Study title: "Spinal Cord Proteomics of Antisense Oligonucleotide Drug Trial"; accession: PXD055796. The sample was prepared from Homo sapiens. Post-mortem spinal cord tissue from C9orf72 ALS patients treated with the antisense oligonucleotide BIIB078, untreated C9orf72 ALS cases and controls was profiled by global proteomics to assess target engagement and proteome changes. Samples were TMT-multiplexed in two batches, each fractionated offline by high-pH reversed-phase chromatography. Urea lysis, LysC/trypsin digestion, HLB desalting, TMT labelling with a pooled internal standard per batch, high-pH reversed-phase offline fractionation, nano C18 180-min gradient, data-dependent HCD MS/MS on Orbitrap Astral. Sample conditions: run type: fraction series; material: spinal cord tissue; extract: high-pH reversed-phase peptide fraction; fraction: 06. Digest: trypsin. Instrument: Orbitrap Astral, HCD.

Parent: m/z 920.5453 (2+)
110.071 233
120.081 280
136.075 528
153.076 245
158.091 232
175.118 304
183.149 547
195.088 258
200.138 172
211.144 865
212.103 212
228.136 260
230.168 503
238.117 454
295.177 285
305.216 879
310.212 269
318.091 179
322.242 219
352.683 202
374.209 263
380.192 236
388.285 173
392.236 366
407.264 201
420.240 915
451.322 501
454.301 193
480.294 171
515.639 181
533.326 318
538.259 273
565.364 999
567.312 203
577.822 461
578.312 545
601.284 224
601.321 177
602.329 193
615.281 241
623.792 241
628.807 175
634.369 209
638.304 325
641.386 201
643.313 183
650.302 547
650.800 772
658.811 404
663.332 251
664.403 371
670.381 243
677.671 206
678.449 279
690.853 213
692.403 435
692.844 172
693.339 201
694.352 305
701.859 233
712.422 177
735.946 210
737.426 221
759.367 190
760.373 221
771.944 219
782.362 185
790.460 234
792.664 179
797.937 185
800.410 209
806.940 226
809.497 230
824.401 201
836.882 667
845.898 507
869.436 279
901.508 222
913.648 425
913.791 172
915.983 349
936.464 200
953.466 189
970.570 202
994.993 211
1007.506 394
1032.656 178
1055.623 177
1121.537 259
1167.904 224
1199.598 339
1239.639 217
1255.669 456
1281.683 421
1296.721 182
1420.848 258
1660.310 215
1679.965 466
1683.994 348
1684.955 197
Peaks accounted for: y1 175.118, y12 1420.848, b1 420.240, b2 533.326, b3 670.381, b7²⁺ 577.822, b8²⁺ 634.369, y1-NH3 158.091, immonium H 110.071, whole tag 305.216
Best hit: (tmtpro)-DLHLLEEIALTLR
Confidence: strong, 90%
Other candidates: n/a
Formula: C77[13C]7H143N19[15N]2O24
Calculated mass: 1839.0790 Da
Intensity explained: 13%
Backbone bonds with an ion: 6 of 12
Protein match: Utrophin (UTRN, P46939)
Organism: Homo sapiens